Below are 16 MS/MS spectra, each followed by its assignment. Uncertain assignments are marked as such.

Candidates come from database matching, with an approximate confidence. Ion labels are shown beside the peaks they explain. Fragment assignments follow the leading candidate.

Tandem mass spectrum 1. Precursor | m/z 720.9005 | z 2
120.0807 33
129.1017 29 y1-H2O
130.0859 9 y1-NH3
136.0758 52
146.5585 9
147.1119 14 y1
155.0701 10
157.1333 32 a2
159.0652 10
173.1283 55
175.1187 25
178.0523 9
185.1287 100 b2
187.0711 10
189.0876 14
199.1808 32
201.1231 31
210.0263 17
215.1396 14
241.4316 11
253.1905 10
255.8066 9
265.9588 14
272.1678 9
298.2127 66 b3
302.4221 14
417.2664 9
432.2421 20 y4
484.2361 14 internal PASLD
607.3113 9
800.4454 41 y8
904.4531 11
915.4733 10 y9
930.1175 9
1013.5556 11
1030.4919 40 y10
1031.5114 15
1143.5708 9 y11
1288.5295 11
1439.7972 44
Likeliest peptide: LALIDDPASLDIGK
How sure: secure, 99%
Not ruled out: none

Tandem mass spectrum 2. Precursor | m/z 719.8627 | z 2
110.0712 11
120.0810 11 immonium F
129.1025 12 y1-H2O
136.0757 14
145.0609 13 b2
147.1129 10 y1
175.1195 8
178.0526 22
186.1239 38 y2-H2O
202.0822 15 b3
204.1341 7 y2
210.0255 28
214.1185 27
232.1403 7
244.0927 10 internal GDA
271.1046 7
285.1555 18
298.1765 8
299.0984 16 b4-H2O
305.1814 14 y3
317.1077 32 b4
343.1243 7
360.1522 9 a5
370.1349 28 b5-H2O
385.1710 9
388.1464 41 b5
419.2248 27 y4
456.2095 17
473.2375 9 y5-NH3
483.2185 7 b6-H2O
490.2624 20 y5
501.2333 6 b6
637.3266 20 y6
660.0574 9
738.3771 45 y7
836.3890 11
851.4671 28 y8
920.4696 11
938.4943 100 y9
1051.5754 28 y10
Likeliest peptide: SGGDALSLTFANTGK
How sure: secure, 99%
Not ruled out: none

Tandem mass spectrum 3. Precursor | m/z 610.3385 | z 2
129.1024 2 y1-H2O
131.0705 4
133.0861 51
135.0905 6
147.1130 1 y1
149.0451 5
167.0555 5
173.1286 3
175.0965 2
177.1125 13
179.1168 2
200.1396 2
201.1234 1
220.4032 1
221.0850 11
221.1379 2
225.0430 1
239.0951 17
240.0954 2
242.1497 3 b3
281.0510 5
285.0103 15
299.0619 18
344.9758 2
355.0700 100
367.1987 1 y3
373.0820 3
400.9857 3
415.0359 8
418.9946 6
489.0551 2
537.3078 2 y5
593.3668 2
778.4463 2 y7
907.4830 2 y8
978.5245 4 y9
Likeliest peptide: GAIAELQGLGYK
How sure: probable, 90%
Not ruled out: none

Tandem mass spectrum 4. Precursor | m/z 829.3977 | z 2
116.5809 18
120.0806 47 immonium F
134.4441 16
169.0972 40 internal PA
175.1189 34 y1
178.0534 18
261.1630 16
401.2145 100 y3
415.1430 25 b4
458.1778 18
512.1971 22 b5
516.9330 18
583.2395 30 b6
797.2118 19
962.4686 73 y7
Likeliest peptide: [Gln->pyro-Glu]-QSDTPAIFWLDPER
How sure: probable, 90%
Not ruled out: none

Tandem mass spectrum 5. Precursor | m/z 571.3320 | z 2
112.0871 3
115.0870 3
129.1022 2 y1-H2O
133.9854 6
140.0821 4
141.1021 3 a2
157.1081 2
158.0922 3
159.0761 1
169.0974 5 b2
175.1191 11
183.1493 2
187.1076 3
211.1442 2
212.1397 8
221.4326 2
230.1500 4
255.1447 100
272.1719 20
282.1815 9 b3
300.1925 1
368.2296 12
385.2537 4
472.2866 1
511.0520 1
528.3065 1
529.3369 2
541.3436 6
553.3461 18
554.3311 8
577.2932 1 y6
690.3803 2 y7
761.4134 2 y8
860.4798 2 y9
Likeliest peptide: APIVAITGSNAK
How sure: probable, 90%
Not ruled out: none

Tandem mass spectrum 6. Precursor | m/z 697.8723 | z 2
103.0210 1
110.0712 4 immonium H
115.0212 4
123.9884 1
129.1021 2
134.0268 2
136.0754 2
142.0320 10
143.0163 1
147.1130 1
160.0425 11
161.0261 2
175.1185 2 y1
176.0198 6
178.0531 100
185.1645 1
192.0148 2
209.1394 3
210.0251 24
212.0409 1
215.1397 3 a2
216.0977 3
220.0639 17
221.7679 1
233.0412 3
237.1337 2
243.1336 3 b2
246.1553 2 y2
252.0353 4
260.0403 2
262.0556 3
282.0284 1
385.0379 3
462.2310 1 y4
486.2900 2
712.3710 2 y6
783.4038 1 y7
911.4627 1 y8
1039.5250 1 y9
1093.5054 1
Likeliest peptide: ELIQQAHLSEAR
How sure: probable, 90%
Not ruled out: none

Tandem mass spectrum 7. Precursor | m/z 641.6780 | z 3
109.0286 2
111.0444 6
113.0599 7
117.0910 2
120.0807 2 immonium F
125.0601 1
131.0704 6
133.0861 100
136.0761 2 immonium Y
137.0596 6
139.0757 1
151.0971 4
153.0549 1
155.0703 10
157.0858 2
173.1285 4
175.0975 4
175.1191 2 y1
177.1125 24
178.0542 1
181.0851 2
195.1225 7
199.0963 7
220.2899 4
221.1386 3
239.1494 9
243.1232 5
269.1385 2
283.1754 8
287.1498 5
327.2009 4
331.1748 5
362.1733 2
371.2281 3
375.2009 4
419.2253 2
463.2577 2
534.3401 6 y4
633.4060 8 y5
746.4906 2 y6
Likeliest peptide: LPDNSTPYTSTIVFLVR
How sure: probable, 90%
Not ruled out: none

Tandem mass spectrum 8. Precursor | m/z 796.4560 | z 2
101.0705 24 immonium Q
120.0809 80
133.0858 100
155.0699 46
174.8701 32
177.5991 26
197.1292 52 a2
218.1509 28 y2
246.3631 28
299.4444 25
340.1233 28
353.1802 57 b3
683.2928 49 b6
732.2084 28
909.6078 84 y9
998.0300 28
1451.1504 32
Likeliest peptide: [Gln->pyro-Glu]-QLQDNTPLALALLAK
How sure: uncertain, 60%
Not ruled out: none

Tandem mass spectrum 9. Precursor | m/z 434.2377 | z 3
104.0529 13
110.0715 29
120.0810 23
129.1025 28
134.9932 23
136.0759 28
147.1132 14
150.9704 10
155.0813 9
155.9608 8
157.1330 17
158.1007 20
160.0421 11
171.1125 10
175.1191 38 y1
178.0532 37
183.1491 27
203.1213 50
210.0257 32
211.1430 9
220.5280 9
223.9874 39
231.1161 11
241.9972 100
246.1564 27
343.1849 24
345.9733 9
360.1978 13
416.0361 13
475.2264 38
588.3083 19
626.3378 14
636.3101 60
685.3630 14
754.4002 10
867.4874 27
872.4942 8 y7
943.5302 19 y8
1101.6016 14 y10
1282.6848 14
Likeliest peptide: QASAAIVEEARR
How sure: probable, 90%
Not ruled out: none

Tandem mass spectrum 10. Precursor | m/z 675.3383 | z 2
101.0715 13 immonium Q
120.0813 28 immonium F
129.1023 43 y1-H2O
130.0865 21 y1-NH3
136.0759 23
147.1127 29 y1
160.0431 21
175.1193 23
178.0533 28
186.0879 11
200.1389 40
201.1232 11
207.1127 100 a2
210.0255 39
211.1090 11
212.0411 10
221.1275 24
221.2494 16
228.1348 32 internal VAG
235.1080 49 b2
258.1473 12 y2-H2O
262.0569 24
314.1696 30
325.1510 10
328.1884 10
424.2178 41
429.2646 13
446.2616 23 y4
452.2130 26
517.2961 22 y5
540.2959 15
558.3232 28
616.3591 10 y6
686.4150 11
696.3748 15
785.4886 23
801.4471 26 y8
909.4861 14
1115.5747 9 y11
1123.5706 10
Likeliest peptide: SFANEGQVAGLEK
How sure: secure, 99%
Not ruled out: none

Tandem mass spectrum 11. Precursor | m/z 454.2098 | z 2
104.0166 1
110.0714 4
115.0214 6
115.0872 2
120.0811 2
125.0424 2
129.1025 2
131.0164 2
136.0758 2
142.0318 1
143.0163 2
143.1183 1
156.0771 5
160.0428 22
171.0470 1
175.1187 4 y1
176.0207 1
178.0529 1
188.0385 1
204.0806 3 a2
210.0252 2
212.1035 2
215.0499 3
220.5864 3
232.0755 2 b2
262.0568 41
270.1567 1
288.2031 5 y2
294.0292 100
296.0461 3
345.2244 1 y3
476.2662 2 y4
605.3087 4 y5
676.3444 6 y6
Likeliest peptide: AC[Carbamidomethyl]AEMGIR
How sure: probable, 90%
Not ruled out: none

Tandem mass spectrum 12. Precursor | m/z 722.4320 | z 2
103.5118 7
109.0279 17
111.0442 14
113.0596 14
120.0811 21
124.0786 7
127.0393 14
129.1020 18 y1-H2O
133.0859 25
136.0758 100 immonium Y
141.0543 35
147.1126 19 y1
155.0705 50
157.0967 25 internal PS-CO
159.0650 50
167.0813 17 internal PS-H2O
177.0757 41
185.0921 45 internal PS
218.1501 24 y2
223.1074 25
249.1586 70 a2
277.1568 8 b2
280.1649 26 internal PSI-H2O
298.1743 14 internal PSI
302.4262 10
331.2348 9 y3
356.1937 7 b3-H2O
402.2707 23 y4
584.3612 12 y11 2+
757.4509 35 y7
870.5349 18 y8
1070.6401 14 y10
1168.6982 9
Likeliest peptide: LYPSILNQIAIAK
How sure: secure, 99%
Not ruled out: none

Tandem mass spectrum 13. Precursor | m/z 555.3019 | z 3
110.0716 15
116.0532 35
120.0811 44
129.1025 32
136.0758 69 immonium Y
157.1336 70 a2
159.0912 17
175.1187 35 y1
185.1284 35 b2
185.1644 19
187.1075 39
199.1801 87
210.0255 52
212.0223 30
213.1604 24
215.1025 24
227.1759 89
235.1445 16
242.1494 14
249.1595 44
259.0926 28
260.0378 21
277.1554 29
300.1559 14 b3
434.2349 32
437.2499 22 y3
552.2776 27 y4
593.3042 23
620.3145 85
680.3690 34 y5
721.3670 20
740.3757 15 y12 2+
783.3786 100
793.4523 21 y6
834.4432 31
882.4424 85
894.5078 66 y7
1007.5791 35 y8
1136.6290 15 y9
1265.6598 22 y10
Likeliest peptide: IADVEEITIKDYVR
How sure: secure, 99%
Not ruled out: none

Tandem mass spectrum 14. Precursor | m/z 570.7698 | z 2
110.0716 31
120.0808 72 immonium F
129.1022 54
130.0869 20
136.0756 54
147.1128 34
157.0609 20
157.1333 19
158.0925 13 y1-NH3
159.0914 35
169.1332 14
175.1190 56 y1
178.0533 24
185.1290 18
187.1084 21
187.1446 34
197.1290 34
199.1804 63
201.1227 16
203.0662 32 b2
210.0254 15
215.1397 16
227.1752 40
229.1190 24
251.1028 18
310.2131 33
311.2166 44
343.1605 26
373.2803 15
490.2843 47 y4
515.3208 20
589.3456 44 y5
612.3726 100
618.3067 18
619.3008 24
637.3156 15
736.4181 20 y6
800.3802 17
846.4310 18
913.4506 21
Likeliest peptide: SDDSFVIMAR
How sure: secure, 99%
Not ruled out: none

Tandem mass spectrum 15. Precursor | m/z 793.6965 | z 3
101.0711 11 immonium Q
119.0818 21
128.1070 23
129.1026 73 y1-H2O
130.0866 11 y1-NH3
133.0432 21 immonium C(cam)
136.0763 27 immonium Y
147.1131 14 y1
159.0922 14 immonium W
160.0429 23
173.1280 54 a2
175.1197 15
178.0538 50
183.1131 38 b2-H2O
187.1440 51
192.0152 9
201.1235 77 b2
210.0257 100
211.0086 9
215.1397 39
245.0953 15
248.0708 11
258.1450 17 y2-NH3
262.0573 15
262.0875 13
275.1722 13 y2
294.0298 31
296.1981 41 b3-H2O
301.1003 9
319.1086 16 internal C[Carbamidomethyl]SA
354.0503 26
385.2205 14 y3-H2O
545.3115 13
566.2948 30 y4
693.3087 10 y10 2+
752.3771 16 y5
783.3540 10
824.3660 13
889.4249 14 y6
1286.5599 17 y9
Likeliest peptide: VTITC[Carbamidomethyl]SASSSVSYM[Oxidation]HWYQQK
How sure: probable, 90%
Not ruled out: none

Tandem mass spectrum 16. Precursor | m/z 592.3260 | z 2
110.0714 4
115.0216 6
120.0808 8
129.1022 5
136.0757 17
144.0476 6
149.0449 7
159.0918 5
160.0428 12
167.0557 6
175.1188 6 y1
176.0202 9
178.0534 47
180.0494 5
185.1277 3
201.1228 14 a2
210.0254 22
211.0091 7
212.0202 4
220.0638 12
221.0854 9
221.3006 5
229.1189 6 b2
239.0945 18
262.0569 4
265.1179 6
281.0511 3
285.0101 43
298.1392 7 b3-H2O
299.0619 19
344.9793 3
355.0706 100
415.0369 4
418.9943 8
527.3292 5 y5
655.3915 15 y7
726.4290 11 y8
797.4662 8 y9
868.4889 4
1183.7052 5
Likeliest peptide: DLSAAAGAPVGVR
How sure: secure, 99%
Not ruled out: none

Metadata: Proteolytic enzyme: trypsin. MS used: Orbitrap Fusion. Fragment m/z values are singly charged equivalents where a charge could be assigned, and as recorded otherwise.